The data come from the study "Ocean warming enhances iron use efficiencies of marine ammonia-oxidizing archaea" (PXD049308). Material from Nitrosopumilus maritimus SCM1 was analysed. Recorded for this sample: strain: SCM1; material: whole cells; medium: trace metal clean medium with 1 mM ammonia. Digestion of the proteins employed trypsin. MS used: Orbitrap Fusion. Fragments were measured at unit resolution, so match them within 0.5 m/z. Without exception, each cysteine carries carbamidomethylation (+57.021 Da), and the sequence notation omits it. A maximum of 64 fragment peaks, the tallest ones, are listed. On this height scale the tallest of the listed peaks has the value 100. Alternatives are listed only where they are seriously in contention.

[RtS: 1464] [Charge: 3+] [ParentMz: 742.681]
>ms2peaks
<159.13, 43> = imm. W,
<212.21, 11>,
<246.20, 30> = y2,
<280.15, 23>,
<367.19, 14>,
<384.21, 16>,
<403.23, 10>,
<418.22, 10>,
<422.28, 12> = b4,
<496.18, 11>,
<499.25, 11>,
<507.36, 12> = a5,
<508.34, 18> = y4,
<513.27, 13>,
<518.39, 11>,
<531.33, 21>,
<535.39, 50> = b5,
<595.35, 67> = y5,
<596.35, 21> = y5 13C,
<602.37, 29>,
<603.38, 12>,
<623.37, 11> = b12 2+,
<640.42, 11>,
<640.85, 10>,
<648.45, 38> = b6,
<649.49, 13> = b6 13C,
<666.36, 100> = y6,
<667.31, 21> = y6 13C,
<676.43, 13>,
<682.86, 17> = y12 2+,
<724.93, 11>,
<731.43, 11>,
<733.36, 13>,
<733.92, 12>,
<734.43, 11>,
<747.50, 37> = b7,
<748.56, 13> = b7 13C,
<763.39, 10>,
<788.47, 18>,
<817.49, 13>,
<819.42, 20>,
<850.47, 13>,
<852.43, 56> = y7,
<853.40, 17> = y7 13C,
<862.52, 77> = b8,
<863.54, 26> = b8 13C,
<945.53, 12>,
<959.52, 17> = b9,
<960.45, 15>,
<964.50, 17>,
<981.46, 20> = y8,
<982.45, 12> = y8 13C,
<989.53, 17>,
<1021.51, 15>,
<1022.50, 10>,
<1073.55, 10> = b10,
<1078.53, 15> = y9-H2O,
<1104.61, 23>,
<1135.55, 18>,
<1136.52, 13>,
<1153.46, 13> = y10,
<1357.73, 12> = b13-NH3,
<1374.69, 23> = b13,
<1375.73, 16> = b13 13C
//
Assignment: IGNHIIVDPNGDEWASM[Oxidation]DAR, 99%
Modified residues: oxidation on M17; Calculated mass: 2225.0171 Da; Share of listed intensity explained: 62%; Observed mass: 2225.021 Da; Residues the ladder does not order: I1-H4, G11-D12, M17-D18, A19-R20